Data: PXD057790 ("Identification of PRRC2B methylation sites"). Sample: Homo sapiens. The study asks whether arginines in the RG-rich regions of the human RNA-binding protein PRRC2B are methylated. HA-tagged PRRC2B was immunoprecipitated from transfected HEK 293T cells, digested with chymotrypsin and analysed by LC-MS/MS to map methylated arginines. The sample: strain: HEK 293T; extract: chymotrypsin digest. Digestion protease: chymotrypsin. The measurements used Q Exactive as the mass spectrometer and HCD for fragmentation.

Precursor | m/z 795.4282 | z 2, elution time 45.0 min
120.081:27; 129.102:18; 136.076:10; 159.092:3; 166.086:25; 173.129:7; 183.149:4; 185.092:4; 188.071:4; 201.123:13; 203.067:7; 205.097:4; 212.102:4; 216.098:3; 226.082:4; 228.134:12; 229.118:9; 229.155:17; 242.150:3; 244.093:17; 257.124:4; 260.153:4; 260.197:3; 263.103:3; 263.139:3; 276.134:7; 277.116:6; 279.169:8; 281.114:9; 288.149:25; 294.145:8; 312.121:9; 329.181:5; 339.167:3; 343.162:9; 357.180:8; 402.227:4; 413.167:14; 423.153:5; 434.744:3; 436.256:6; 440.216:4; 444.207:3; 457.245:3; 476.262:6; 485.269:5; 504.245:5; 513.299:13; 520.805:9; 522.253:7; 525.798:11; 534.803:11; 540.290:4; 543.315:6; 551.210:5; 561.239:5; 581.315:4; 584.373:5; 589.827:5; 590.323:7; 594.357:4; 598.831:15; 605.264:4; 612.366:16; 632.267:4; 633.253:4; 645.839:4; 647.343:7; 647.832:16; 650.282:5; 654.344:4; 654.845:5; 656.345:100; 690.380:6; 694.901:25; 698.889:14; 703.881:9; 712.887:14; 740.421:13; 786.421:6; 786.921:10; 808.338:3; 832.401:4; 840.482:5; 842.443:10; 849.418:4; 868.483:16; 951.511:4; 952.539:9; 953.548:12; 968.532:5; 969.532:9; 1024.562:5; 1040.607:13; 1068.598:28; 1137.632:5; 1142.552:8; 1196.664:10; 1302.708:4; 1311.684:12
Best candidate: RMPKVQQTVQDLF (secure)
Modified residues: none | Calculated monoisotopic mass: 1588.8395 Da | Precursor error: +1.4 ppm | Bond coverage: 10 of 12 | Protein match: Stress-70 protein, mitochondrial (HSPA9, P38646) | Location: 391-403 | Precursor neutral mass: 1588.842 Da | Cleavage: one end was not made by the enzyme | Order not fixed by the main ion series: R1-M2, P3-K4
Peak assignments:
y1 166.09
y2 279.17
y4 522.25
y11 1302.71
b2 288.15
b4 513.30
b5 612.37
b6 740.42
b7 868.48
b7^2+ 434.74
b8 969.53
b8^2+ 485.27
b9 1068.60
b9^2+ 534.80
b10 1196.66
b10^2+ 598.83
b11 1311.68
b11^2+ 656.35
b12^2+ 712.89
y4-H2O 504.25
b5-H2O 594.36
b8-H2O 951.51
b8-H2O^2+ 476.26
b9-H2O^2+ 525.80
b10-H2O^2+ 589.83
b10-NH3^2+ 590.32
b11-H2O^2+ 647.34
b11-NH3^2+ 647.83
b12-H2O^2+ 703.88
a2 260.15
a5 584.37
a7 840.48
a9 1040.61
parent-H2O^2+ 786.42
parent-NH3^2+ 786.92
internal TV-CO 173.13
internal TV 201.12
internal QD-CO 216.10
internal VQ 228.13
internal DL 229.12
internal QD 244.09
internal QQ 257.12
internal QTV 329.18
internal VQD 343.16
internal QDL 357.18
internal TVQD 444.21
imm. F 120.08